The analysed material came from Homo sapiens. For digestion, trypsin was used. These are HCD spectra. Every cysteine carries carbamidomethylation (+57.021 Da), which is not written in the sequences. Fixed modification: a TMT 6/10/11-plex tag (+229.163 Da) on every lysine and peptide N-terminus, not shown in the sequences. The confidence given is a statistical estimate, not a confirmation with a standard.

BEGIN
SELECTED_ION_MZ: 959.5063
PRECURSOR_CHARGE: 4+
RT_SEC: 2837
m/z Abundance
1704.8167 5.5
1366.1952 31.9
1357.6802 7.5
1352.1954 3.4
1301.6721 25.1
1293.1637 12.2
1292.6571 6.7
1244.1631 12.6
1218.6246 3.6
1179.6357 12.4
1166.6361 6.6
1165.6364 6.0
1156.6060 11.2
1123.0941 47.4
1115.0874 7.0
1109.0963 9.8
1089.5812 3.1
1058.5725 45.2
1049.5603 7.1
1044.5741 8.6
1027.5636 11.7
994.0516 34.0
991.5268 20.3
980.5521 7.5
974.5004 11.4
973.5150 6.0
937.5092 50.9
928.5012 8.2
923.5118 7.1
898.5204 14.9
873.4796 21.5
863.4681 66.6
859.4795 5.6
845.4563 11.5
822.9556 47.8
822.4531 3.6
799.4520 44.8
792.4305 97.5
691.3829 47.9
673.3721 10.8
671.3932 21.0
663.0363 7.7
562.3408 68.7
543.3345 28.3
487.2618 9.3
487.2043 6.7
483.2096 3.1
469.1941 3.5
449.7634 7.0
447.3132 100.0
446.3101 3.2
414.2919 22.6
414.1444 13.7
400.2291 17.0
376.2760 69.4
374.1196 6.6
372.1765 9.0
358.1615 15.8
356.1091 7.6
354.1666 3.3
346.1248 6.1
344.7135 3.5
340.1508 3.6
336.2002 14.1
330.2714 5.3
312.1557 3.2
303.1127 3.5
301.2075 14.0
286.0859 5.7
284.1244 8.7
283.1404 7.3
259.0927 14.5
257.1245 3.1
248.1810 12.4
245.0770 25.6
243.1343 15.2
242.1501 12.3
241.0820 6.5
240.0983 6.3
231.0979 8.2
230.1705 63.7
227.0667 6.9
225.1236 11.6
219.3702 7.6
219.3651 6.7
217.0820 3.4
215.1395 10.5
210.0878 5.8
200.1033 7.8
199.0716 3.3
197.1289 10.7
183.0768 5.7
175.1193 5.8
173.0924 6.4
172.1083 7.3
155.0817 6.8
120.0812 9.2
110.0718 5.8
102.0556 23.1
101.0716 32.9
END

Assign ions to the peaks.
376.28 [y1] | 447.31 [y2] | 562.34 [y3] | 691.38 [y4] | 792.43 [y5] | 863.47 [y6] | 991.53 [y7] | 301.21 [b1] | 414.29 [b2] | 543.33 [b3] | 671.39 [b4] | 799.45 [b5] | 898.52 [b6] | 1027.56 [b7] | 1156.61 [b8] | 822.96 [b10^2] | 873.48 [b11^2] | 937.51 [b12^2] | 994.05 [b13^2] | 1058.57 [b14^2] | 1123.09 [b15^2] | 1179.64 [b16^2] | 1244.16 [b17^2] | 1301.67 [b18^2] | 1366.20 [b19^2] | 673.37 [y4-H2O] | 845.46 [y6-H2O] | 973.52 [y7-H2O] | 974.50 [y7-NH3] | 487.26 [y7-H2O^2] | 928.50 [b12-H2O^2] | 1049.56 [b14-H2O^2] | 1292.66 [b18-H2O^2] | 1293.16 [b18-NH3^2] | 1357.68 [b19-NH3^2] | 155.08 [internal AT-H2O] | 172.11 [internal QA-CO] | 173.09 [internal AT] | 200.10 [internal QA] | 215.14 [internal LE-CO] | 217.08 [internal ED-CO] | 225.12 [internal LE-H2O] | 227.07 [internal ED-H2O] | 231.10 [internal TE] | 241.08 [internal EE-H2O] | 242.15 [internal QL] | 243.13 [internal LE] | 245.08 [internal ED] | 257.12 [internal QQ] | 259.09 [internal EE] | 340.15 [internal VEE-H2O] | 346.12 [internal TED] | 354.17 [internal LEE-H2O] | 356.11 [internal EDE-H2O] | 358.16 [internal VEE] | 372.18 [internal LEE] | 374.12 [internal EDE] | 487.20 [internal ELED] | 101.07 [Imm-Q] | 102.06 [Imm-E] | 230.17 [whole tag]

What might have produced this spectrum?
ALEQQVEEMKTQLEELEDELQATEDAK (prob. 99%)